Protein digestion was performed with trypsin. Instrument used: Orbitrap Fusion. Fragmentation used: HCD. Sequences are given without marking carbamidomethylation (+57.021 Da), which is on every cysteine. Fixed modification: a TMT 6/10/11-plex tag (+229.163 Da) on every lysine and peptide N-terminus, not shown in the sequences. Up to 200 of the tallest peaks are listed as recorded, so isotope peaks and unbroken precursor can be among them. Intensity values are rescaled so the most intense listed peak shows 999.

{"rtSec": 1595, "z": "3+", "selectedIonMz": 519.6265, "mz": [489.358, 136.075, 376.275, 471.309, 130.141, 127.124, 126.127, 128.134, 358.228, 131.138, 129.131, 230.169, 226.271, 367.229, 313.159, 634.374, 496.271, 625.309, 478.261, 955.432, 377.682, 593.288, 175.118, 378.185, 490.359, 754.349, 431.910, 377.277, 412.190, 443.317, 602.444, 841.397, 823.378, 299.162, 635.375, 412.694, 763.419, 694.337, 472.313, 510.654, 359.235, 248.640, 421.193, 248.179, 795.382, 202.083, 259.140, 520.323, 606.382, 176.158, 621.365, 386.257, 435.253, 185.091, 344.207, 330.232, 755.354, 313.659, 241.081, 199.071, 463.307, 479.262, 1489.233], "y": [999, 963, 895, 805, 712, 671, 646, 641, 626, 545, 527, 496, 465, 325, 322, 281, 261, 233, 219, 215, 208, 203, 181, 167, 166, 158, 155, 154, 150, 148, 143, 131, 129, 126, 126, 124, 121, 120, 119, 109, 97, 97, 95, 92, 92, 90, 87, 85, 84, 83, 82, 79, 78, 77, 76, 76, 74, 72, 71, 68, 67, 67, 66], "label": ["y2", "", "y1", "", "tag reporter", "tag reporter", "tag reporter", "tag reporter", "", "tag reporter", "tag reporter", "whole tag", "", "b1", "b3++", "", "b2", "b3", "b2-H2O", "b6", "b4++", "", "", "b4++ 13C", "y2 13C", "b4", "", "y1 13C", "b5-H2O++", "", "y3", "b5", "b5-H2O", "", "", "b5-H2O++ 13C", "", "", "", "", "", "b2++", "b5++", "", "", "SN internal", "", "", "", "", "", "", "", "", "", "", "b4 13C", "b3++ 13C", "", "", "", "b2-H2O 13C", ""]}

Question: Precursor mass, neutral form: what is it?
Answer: Evaluating 3 × (m/z − 1.00728) gives 1555.858 Da.

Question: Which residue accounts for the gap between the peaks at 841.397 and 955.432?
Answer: A difference of 114.035 is observed; it matches asparagine (N), residue mass 114.043.

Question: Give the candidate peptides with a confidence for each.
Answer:
1) HEEESNILK (0.99)

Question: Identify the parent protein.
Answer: RB1-inducible coiled-coil protein 1 (RB1CC1, Q8TDY2), residues 1144 to 1152.

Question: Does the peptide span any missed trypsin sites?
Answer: It has none.